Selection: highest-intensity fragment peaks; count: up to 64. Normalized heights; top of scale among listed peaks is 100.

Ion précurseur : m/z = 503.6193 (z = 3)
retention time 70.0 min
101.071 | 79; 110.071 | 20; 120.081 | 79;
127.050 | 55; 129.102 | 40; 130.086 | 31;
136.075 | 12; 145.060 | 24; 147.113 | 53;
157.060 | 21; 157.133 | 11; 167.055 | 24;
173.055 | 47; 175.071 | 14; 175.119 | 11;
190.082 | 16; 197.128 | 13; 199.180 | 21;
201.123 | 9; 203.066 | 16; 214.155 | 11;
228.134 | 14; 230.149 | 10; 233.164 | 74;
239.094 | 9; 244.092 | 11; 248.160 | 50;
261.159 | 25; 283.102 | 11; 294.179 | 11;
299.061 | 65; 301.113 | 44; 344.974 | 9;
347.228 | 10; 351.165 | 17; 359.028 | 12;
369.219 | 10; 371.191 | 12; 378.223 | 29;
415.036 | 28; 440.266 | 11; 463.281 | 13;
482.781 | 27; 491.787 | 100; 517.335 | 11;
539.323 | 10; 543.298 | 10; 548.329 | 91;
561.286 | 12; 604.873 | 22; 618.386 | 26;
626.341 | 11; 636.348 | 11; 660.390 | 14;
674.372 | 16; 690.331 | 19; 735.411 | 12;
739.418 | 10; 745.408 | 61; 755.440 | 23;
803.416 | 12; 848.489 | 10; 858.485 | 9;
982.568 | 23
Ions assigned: 101.071 -> immonium Q; 110.071 -> immonium H; 129.102 -> y1-H2O; 130.086 -> y1-NH3; 145.060 -> a2; 147.113 -> y1; 173.055 -> b2; 201.123 -> int(VT); 228.134 -> int(LGG); 230.149 -> y2-H2O; 244.092 -> int(DQ); 248.160 -> y2; 283.102 -> b3-H2O; 301.113 -> b3; 347.228 -> y3; 369.219 -> y7-H2O(2+); 378.223 -> y7(2+); 463.281 -> y9(2+); 482.781 -> y10-H2O(2+); 491.787 -> y10(2+); 517.335 -> y5; 539.323 -> y11-H2O(2+); 548.329 -> y11(2+); 604.873 -> y12(2+); 618.386 -> y6; 660.390 -> y13-NH3(2+); 755.440 -> y7; 982.568 -> y10
Best hit: GDQLLGGLHTGIVTK (confident)
Modified residues: none; Formula: C66H113N19O21; Calculated monoisotopic mass: 1507.8358 Da; Precursor error: +0.2 ppm; Source protein: 2-isopropylmalate synthase (AXG93_1200s1730, A0A176WL07); Protein's organism: Marchantia polymorpha; Measured neutral mass: 1507.836 Da; Order not fixed by the main ion series: G1-D2, G7-L8, G11-I12

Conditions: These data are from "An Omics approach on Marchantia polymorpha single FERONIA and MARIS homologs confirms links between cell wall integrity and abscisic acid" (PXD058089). Organism: Marchantia polymorpha. Proteins were digested with trypsin. Measured on Q Exactive Plus (HCD).